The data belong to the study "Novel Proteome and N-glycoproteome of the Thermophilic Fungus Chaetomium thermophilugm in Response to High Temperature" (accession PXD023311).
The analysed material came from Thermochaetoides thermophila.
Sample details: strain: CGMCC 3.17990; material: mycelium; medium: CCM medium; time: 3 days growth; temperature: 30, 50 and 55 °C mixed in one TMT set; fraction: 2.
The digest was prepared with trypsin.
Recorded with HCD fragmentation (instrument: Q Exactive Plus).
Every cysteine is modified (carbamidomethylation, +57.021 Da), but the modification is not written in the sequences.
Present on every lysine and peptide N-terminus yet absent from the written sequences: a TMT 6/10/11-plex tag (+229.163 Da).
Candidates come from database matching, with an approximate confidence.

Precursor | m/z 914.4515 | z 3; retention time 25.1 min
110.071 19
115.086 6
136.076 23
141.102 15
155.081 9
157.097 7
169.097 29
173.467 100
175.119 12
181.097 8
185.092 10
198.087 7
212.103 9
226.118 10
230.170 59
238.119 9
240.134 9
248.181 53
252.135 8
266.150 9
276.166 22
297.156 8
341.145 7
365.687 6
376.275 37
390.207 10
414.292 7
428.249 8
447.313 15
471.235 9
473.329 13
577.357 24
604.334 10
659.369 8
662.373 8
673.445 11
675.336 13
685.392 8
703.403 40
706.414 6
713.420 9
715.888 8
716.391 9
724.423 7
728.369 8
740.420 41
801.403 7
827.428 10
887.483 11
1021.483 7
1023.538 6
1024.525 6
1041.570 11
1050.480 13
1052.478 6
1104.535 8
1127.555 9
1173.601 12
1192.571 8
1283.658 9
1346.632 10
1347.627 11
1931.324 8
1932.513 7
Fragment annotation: 175.12: y1, 390.21: y4, 1050.48: y11, 1346.63: y14, 414.29: b2, 577.36: b3, 740.42: b4, 136.08: Y immonium, 230.17: intact tag, 1347.63: y14 iso1
Candidate: LAYYPPATNSSPAQGSDSSLNSGAR selected as M+1 - fairly high
PTMs: only the fixed ones; Elemental formula: C114[13C]4H183N32[15N]O42; Calculated mass: 2739.3303 Da; Matched intensity: 23%; Cleavages seen: 7 of 24; Measured neutral mass: 2740.333 Da (M+1 peak); Order taken from the database: L1-A2, P5-S11, P12-Q14, G15-N21, S22-A24